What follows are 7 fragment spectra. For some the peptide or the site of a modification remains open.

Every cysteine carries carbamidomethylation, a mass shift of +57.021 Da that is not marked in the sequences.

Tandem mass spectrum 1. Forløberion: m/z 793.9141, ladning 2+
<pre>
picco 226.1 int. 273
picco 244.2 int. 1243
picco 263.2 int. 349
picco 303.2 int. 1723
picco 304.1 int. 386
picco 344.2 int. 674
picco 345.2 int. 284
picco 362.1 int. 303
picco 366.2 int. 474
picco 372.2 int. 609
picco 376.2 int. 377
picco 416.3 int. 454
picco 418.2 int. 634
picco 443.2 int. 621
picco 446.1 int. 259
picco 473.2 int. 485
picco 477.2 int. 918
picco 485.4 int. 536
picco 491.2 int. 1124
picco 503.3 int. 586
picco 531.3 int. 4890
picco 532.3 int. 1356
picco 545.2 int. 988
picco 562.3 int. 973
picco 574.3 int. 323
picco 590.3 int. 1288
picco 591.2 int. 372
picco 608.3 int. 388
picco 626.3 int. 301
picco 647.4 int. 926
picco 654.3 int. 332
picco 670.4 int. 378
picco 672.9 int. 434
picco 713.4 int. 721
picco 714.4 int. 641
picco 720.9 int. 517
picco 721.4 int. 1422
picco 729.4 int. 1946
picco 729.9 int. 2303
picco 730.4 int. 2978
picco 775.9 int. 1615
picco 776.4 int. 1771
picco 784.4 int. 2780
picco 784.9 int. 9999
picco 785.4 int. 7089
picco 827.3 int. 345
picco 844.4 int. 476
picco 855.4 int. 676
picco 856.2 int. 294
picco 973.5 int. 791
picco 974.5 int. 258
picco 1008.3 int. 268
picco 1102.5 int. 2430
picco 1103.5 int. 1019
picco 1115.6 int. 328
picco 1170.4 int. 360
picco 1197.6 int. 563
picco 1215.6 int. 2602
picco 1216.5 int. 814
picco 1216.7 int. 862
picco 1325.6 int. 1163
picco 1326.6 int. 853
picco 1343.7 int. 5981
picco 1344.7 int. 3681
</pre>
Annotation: y2 +PK at 244.2; y4 +LK at 485.4; y9 at 1115.6; y12++ +RGE at 729.4; b6 at 713.4; b7 +M at 844.4; b8 +Q[Deamidated] at 973.5; b9 +E at 1102.5; b10 +L at 1215.6; b11 +K at 1343.7; y2-H2O at 226.1; b7-NH3 at 827.3; b10-H2O at 1197.6; b11-H2O at 1325.6; parent-H2O++ at 784.9; b8 isotope at 974.5; b9 isotope at 1103.5; b10 isotope at 1216.5; b11 isotope at 1344.7
Top candidate: ERGEQLMQ[Deamidated]ELKPK 80%; alternatively ERGEQ[Deamidated]LMQELKPK 15%
The peaks do not settle the modification site.

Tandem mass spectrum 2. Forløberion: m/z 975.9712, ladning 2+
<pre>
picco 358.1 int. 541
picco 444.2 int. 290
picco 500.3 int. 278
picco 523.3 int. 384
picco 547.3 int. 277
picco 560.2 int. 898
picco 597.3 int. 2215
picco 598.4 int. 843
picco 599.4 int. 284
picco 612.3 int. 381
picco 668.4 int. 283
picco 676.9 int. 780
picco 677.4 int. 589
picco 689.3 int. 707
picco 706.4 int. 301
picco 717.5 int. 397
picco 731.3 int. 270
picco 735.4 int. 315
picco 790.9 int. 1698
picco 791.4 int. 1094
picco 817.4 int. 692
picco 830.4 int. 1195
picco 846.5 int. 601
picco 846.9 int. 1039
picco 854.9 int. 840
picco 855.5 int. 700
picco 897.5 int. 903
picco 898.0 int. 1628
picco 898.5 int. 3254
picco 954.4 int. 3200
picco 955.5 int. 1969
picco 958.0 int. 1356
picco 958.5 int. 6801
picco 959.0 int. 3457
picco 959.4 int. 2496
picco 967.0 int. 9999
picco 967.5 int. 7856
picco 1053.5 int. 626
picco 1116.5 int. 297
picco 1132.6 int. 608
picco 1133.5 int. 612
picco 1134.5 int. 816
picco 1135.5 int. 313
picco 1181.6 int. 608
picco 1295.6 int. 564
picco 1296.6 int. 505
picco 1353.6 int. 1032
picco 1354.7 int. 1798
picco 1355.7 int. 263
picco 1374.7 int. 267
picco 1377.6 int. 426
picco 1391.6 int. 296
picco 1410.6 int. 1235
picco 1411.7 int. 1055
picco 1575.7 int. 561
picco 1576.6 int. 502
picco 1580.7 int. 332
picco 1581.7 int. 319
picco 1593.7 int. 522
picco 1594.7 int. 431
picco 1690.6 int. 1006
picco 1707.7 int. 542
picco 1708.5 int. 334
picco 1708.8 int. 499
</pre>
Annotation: y3 +NPK at 358.1; y5 +AM at 560.2; y6 +E at 689.3; y7 +Q at 817.4; y8 +H at 954.4; y9 +V at 1053.5; y10 +Q at 1181.6; y11 +N at 1295.6; y12 +N[Deamidated] at 1410.6; y14 +GL at 1580.7; y14++ at 790.9; y15++ +Q at 854.9; b8 at 898.5; b10 +VH at 1134.5; b12 +QE at 1391.6; b14 +AM at 1593.7; b15 +N at 1707.7; b5-H2O at 523.3; b10-H2O at 1116.5; b12-NH3 at 1374.7; b14-H2O at 1575.7; b15-NH3 at 1690.6; parent-H2O++ at 967.0; y8 isotope at 955.5; b10 isotope at 1135.5; y11 isotope at 1296.6; y12 isotope at 1411.7; b14-H2O isotope at 1576.6; y14 isotope at 1581.7; b14 isotope at 1594.7; b15 isotope at 1708.5
Top candidate: ELQGLN[Deamidated]NQVHQEAMNPK 50%; alternatively ELQGLNN[Deamidated]QVHQEAMNPK 40%; alternatively ELQGLNNQ[Deamidated]VHQEAMNPK 10%
The peaks do not settle the modification site.

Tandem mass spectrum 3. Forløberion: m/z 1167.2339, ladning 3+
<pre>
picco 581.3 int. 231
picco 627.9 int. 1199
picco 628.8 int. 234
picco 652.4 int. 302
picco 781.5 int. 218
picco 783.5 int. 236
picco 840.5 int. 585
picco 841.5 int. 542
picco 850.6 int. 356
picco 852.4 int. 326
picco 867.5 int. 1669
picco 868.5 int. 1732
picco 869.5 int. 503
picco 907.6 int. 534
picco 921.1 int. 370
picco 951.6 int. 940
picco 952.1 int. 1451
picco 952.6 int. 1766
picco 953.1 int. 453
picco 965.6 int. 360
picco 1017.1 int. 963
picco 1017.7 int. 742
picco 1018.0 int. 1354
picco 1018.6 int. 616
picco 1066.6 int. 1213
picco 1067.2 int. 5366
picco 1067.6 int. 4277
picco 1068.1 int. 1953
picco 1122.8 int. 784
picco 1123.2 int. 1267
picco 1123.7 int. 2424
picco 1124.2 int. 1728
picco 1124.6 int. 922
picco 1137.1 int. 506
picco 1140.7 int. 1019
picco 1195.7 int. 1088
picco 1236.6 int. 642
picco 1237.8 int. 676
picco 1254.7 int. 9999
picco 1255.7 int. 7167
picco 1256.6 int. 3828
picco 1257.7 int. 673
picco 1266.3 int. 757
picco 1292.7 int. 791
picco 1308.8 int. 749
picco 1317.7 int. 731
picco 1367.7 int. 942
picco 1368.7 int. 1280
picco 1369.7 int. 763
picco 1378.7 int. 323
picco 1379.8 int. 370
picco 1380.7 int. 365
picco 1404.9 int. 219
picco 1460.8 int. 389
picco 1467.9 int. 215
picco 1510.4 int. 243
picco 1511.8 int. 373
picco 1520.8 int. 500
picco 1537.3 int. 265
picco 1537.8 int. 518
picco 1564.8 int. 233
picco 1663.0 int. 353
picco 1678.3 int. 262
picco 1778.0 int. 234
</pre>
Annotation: y5 at 581.3; y6 +A at 652.4; y7 +M at 783.5; y8 +G at 840.5; y12 at 1254.7; y12++ at 627.9; y13 +L at 1367.7; b9 at 868.5; b10 +P at 965.6; b13 +MPV at 1292.7; b15 +PM at 1520.8; b19++ at 952.1; b20++ +M at 1017.7; b21++ +V at 1067.2; b22++ +L at 1123.7; b25++ +PGM at 1266.3; y11-NH3 at 1140.7; y12-H2O at 1236.6; b9-H2O at 850.6; b18-H2O++ at 907.6; b31-H2O++ at 1537.3; b9 isotope at 869.5; y12 isotope at 1255.7
Top candidate: VSPLGN[Deamidated]PAMPMPVPMPTLAMVLPGMEGMATAMMK 70%; alternatively none of these 30%

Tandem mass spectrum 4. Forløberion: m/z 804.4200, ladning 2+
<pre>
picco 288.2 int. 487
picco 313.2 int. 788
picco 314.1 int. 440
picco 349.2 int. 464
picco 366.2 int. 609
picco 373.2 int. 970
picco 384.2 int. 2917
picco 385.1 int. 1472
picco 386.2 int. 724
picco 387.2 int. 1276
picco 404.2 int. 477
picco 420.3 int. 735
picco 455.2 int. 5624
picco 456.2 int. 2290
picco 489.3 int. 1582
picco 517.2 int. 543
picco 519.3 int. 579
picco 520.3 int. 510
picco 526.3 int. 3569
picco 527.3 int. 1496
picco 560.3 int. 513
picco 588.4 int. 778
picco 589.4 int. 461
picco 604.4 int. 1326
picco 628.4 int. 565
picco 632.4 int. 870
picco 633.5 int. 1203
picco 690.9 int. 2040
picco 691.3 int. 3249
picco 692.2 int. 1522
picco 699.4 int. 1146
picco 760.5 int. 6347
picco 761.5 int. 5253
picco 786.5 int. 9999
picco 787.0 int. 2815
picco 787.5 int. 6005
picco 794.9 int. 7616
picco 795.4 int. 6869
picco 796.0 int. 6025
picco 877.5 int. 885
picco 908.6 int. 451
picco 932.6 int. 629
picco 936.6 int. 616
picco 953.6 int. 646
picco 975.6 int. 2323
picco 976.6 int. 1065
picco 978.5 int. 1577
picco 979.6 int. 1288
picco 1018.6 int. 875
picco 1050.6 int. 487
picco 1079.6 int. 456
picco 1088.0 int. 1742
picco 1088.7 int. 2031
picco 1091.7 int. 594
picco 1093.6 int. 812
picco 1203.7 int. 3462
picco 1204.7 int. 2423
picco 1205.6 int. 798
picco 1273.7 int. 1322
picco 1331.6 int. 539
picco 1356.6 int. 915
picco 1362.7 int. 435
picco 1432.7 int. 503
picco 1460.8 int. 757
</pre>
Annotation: y3 +QEK at 404.2; y4 +D at 519.3; y5 +L at 632.4; y7 +LY at 908.6; y8 +A at 979.6; y9 +A at 1050.6; b4 at 456.2; b6 +TA at 628.4; b7 +A at 699.4; b9 +LY at 975.6; b10 +L at 1088.7; b11 +D at 1203.7; b12 +Q at 1331.6; b13 +E at 1460.8; y3-NH3 at 387.2; a13 at 1432.7; parent-H2O++ at 794.9; b9 isotope at 976.6; b11 isotope at 1204.7
Top candidate: AVRETAALYLDQEK isolated at M+1 90%

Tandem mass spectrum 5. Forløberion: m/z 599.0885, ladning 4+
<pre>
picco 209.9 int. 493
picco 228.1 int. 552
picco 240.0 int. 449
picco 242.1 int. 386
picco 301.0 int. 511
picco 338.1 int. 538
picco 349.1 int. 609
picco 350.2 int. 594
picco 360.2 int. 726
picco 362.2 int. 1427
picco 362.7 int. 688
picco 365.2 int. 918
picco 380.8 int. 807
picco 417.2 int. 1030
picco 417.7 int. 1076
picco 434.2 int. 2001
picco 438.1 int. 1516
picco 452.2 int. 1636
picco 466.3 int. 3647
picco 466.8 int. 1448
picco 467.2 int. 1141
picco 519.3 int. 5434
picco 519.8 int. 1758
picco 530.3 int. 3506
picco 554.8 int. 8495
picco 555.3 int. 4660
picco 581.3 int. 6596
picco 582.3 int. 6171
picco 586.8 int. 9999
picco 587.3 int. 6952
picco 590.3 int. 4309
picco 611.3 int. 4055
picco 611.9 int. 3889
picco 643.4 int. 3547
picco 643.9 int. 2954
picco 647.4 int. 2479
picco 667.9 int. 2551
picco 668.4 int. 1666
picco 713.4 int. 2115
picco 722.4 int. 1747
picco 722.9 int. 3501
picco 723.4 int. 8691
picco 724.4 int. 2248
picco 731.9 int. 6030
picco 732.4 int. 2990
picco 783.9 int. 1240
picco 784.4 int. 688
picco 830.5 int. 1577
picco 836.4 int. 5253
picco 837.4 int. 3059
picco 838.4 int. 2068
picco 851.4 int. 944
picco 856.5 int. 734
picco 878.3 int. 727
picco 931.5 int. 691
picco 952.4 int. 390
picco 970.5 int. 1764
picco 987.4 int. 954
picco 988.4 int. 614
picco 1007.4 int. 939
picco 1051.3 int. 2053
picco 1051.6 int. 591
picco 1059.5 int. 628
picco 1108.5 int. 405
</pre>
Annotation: y4 at 360.2; y7 +PHE at 723.4; y7++ at 362.2; y8 +Q at 851.4; y10++ +SV at 519.3; y11 +A at 1108.5; y11++ at 554.8; y12++ +I at 611.3; y13++ +L at 667.9; y15++ +GA at 731.9; b2 +[Carbamyl]-AL at 228.1; b3 +H at 365.2; b8 at 931.5; b8++ at 466.3; b10 +GA at 1059.5; b10++ at 530.3; b11++ +L at 586.8; b12++ +I at 643.4; b14++ +AS at 722.4; b16++ +VQ at 836.4; b17+++ +P at 590.3; b9-H2O at 970.5; b14-H2O++ at 713.4; b7++ or y8-H2O++ at 417.2; y7 isotope at 724.4
Top candidate: [Carbamyl]-ALHLKEPVGALIASVQPHEAAAK 65%; alternatively none of these 35%

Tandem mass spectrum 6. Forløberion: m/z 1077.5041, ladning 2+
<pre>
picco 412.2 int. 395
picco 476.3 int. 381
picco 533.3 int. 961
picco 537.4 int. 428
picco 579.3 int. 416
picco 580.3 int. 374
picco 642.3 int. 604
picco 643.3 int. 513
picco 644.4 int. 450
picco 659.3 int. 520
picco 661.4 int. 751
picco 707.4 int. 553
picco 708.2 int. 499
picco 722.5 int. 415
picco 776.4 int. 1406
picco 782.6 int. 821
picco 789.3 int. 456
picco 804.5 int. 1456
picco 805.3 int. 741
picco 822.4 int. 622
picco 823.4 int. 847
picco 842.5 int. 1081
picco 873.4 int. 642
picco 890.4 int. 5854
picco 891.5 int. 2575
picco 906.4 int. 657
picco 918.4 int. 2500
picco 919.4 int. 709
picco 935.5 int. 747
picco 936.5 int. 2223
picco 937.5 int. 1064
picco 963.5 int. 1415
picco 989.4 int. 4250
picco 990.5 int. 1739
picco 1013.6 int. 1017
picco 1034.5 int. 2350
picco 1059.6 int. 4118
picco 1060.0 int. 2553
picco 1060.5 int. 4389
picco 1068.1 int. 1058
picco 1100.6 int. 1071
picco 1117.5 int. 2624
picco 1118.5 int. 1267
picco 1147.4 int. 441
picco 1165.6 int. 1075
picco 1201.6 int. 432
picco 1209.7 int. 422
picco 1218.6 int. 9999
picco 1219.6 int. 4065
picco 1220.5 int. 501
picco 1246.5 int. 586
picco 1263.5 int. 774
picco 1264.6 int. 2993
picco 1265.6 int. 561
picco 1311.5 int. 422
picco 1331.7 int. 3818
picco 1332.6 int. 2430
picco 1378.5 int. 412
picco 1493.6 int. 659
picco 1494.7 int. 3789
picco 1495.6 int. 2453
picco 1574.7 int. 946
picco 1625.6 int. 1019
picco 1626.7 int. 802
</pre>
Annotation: y4 at 476.3; y5 +G at 533.3; y6 +Q at 661.4; y7 +D at 776.4; y8 +N at 890.4; y9 +V at 989.4; y10 +Q at 1117.5; y11 +T at 1218.6; y12 +I at 1331.7; y13 +Y at 1494.7; y17++ at 963.5; b7 at 823.4; b8 +I at 936.5; b10 +TQ at 1165.6; b11 +V at 1264.6; b12 +N at 1378.5; b13 +D at 1493.6; y8-NH3 at 873.4; y10-NH3 at 1100.6; y11-NH3 at 1201.6; y14-H2O++ at 804.5; b6-H2O at 642.3; b8-H2O at 918.4; b10-H2O at 1147.4; b11-H2O at 1246.5; y8 isotope at 891.5; b8 isotope at 937.5; y9 isotope at 990.5; y10 isotope at 1118.5; y11 isotope at 1219.6; b11 isotope at 1265.6; y12 isotope at 1332.6; y13 isotope at 1495.6
Top candidate: VEN[Deamidated]GQMYITQVNDQGETVK 35%; alternatively VENGQ[Deamidated]MYITQVNDQGETVK 30%; alternatively VENGQMYITQ[Deamidated]VNDQGETVK 25%; alternatively none of these 10%
The peaks do not settle the modification site.

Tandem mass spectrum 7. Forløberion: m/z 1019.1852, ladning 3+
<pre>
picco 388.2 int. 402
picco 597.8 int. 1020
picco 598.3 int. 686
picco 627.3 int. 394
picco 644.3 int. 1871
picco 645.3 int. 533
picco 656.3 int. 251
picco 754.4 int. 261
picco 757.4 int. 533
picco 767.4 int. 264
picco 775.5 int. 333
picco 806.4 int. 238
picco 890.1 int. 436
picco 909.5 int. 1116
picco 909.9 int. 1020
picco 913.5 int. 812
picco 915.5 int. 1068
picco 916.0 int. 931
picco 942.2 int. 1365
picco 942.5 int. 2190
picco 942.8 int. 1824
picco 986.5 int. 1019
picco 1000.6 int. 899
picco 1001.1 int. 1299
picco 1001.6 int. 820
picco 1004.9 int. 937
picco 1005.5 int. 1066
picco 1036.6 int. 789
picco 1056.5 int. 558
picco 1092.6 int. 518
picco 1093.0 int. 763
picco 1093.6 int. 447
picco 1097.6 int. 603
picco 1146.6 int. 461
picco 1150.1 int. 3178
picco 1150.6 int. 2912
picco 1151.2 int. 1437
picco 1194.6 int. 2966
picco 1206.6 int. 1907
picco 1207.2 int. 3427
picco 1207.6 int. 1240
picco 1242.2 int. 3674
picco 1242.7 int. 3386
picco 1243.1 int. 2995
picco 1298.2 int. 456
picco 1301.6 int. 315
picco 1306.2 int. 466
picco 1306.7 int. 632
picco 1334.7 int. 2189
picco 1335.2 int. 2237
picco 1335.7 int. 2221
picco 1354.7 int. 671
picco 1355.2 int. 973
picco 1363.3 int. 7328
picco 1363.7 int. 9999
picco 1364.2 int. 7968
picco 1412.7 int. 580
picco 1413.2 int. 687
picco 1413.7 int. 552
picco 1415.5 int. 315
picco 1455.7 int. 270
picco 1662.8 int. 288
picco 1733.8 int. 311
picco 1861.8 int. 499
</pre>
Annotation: y5 at 656.3; y7 +EQ at 913.5; y9 +AL at 1097.6; y10 +P at 1194.6; y10++ at 597.8; y16++ at 915.5; y18++ +AV at 1000.6; y20++ +LA at 1093.0; y21++ +D at 1150.1; y22++ +I at 1206.6; y23++ +A at 1242.2; y24++ +Q at 1306.7; y26++ +GG at 1363.3; y26+++ at 909.5; y27++ +V at 1413.2; y27+++ at 942.5; b7 at 644.3; b8 +I at 757.4; b11 +DLA at 1056.5; b16++ at 775.5; b17 +L at 1662.8; b18 +A at 1733.8; b19 +Q at 1861.8; b7-NH3 at 627.3; b26++ or y25++ at 1334.7; b7 isotope at 645.3
Top candidate: [Carbamyl]-GMVGGQAIDLAAVGHELAQPALEQMHLQK 75%; alternatively none of these 25%

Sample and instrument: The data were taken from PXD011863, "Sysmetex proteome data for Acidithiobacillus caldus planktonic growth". The sample material stems from Acidithiobacillus caldus. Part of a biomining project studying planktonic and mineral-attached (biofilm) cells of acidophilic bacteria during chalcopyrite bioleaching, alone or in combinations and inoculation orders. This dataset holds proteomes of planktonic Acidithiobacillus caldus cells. Proteolysis: trypsin. Acquisition was done on LTQ Orbitrap Elite. MS2 resolution: low (0.5 m/z tolerance).